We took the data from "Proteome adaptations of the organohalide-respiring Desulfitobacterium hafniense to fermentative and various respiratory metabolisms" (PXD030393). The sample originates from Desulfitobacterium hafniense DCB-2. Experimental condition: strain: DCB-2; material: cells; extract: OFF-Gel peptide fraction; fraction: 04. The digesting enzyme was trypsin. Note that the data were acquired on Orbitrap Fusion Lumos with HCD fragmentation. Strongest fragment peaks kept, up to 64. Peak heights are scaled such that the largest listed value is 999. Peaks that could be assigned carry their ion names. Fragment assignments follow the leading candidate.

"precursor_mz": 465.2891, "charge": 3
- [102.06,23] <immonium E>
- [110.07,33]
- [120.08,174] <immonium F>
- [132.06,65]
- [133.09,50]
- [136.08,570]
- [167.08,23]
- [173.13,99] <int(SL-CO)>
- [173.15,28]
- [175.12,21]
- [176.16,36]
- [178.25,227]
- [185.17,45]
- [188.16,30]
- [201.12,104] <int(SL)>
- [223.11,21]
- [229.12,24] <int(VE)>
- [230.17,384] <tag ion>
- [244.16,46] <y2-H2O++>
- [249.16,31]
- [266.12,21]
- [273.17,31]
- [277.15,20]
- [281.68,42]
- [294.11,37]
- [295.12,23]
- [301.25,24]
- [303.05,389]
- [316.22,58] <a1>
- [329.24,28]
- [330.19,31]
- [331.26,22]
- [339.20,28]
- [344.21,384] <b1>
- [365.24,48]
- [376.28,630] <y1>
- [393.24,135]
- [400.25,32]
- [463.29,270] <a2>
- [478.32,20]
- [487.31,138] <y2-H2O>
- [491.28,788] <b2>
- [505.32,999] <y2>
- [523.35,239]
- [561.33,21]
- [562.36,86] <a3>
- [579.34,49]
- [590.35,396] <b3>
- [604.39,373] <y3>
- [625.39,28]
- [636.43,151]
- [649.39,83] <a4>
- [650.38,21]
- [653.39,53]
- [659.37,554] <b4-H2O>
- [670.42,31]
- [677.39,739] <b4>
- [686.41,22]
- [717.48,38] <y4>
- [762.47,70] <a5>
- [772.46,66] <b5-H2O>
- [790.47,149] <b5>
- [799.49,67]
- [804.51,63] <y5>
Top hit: [TMT6plex]-NFVSLVEK[TMT6plex] [0.99]
PTMs: a TMT 6/10/11-plex tag on the N-terminus and a TMT 6/10/11-plex tag on K8
Formula: C59[13C]8H110N12[15N]2O17
Theoretical neutral mass: 1392.8382 Da
Mass error: +5.2 ppm
Explained intensity: 71%
Bond coverage: 7 of 7
From protein: Peptidyl-prolyl cis-trans isomerase (Dhaf_2997, B8FYU7)
Observed mass: 1392.845 Da
Order not fixed by the main ion series: none